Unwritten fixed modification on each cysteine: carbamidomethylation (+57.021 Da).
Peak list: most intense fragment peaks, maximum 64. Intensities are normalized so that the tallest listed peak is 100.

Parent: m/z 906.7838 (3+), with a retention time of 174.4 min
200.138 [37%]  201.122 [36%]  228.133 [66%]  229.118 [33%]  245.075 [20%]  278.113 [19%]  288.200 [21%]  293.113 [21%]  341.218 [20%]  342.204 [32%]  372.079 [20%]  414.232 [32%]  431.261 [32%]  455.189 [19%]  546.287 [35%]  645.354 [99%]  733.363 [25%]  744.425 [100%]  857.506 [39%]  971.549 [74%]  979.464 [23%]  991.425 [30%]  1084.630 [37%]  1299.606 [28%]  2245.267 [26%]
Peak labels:
431.261  y4
546.287  y5 +D
645.354  y6 +V
744.425  y7 +V
857.506  y8 +L
971.549  y9 +N
1084.630  y10 +L
455.189  b3 +QYY
991.425  b7
414.232  y4-NH3
200.138  internal-LN-CO
228.133  internal-LN
245.075  internal-DE
278.113  internal-YN
293.113  internal-YE
341.218  internal-LLN
Top candidate: QYYEMLYNTADELLNLVVDQGVK - 0.90
PTMs: none
Theoretical neutral mass: 2717.3258 Da
Intensity explained: 74%
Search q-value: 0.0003
Protein match: Exocyst complex component 4 (Exoc4, O35382)
Location: 898-920
Order taken from the database: Q1-Y3, E4-Y7, N8-L13, Q20-K23

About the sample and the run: The sample is from Mus musculus. The sample: treatment: proximity labeling with Lamp1 bait. Proteolytic enzyme: trypsin. Fragmentation: HCD; instrument: Q Exactive.